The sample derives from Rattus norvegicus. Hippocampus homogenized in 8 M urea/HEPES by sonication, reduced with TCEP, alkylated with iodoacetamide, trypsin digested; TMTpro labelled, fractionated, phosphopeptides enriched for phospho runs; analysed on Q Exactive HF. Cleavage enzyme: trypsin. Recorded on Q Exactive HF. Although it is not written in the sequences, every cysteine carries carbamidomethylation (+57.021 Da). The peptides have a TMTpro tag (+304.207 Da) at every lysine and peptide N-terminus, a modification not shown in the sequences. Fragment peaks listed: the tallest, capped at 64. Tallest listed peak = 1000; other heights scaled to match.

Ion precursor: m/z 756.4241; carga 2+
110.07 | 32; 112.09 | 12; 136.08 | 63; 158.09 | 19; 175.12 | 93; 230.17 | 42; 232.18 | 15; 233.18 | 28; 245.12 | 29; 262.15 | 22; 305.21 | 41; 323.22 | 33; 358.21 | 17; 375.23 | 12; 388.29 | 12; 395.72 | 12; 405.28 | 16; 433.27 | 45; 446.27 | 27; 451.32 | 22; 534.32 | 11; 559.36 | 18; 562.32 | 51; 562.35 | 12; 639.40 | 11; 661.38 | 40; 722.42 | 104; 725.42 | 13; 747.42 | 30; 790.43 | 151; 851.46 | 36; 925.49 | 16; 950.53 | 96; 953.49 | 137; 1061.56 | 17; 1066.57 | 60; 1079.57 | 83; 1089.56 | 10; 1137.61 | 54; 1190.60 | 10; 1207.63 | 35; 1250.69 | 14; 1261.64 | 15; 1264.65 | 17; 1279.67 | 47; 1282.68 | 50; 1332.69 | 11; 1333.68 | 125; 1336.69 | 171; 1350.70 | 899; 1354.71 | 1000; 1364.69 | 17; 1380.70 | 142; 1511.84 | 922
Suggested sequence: QEVEYIALSR [99%]
Elemental formula: C61[13C]7H111N15[15N]2O21
Theoretical neutral mass: 1510.8316 Da
Bonds covered: 9 of 9
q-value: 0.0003
Protein: von Willebrand factor A domain-containing protein 8 (Vwa8, A0A0G2K3W1)
Protein positions: 128-137
Residues whose order the peaks leave open: none
Ions assigned:
110.07 | 32 [?]; 112.09 | 12 [R-NH3 immonium]; 136.08 | 63 [Y immonium]; 158.09 | 19 [y_1-NH3]; 175.12 | 93 [y_1]; 230.17 | 42 [?]; 232.18 | 15 [?]; 233.18 | 28 [?]; 245.12 | 29 [y_2-NH3]; 262.15 | 22 [y_2]; 305.21 | 41 [tag ion]; 323.22 | 33 [?]; 358.21 | 17 [y_3-NH3]; 375.23 | 12 [y_3]; 388.29 | 12 [?]; 395.72 | 12 [?]; 405.28 | 16 [a_1]; 433.27 | 45 [b_1]; 446.27 | 27 [y_4]; 451.32 | 22 [?]; 534.32 | 11 [a_2]; 559.36 | 18 [y_5]; 562.32 | 51 [b_2]; 562.35 | 12 [?]; 639.40 | 11 [?]; 661.38 | 40 [b_3]; 722.42 | 104 [y_6]; 725.42 | 13 [?]; 747.42 | 30 [prec-H2O²⁺]; 790.43 | 151 [b_4]; 851.46 | 36 [y_7]; 925.49 | 16 [a_5]; 950.53 | 96 [y_8]; 953.49 | 137 [b_5]; 1061.56 | 17 [y_9-H2O]; 1066.57 | 60 [b_6]; 1079.57 | 83 [y_9]; 1089.56 | 10 [?]; 1137.61 | 54 [b_7]; 1190.60 | 10 [?]; 1207.63 | 35 [?]; 1250.69 | 14 [b_8]; 1261.64 | 15 [?]; 1264.65 | 17 [?]; 1279.67 | 47 [?]; 1282.68 | 50 [?]; 1332.69 | 11 [?]; 1333.68 | 125 [?]; 1336.69 | 171 [?]; 1350.70 | 899 [?]; 1354.71 | 1000 [?]; 1364.69 | 17 [?]; 1380.70 | 142 [?]; 1511.84 | 922 [prec]